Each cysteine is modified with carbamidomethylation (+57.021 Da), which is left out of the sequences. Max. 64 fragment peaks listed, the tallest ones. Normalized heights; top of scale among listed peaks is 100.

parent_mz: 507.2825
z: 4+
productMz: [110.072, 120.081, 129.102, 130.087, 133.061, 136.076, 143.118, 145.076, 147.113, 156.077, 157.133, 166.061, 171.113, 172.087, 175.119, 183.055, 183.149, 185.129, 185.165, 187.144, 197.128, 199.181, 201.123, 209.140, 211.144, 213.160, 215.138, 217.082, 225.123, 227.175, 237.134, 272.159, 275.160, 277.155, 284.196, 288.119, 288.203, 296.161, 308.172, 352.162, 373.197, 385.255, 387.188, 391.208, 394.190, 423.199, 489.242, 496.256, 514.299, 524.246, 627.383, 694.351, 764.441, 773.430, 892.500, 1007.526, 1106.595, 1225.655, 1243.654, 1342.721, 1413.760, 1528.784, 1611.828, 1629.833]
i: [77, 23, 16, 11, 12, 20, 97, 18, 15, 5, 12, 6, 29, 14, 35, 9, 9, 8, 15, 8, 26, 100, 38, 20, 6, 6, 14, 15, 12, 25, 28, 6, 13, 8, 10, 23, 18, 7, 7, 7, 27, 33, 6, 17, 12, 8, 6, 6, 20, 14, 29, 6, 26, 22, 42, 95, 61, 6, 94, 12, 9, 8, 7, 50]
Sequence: LLGITDAVHVN[Deamidated]GAHLEPLR (firm)
Chemical formula: C90H148N26O27; Calculated mass: 2025.1007 Da; Error: +0.1 ppm; Matched intensity: 73%; Neutral mass: 2025.101 Da; Stretches of unproven order: G12-A13
Peak identities: y1 = 175.12 | y2 = 288.20 | y3 = 385.26 | y4 = 514.30 | y5 = 627.38 | y6 = 764.44 | y8 = 892.50 | y9 = 1007.53 | y10 = 1106.60 | y11 = 1243.65 | y12 = 1342.72 | y13 = 1413.76 | y14 = 1528.78 | y15 = 1629.83 | b2 = 227.18 | b3 = 284.20 | y15-H2O = 1611.83 | a2 = 199.18 | internal-LG-CO = 143.12 | internal-LG = 171.11 | internal-PL-CO = 183.15 | internal-IT-CO = 187.14 | internal-IT-H2O = 197.13 | internal-VH-CO = 209.14 | internal-PL = 211.14 | internal-IT = 215.14 | internal-TD = 217.08 | internal-VH = 237.13 | internal-GIT = 272.16 | internal-TDA = 288.12 | internal-AVH = 308.17 | internal-HVN[Deamidated] = 352.16 | internal-GITD = 387.19 | internal-DAVH = 423.20 | immonium H = 110.07

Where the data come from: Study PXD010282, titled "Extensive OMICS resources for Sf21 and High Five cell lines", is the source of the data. Species listed for the study: Spodoptera frugiperda and Trichoplusia ni. Conditions of this sample: strain: Sf21; material: cells; extract: tryptic peptides, high pH reversed-phase prefractionated; method: MaxQuant Andromeda peak list, HCD FTMS. Digest: trypsin. Fragment m/z values are singly charged equivalents where a charge could be assigned, and as recorded otherwise.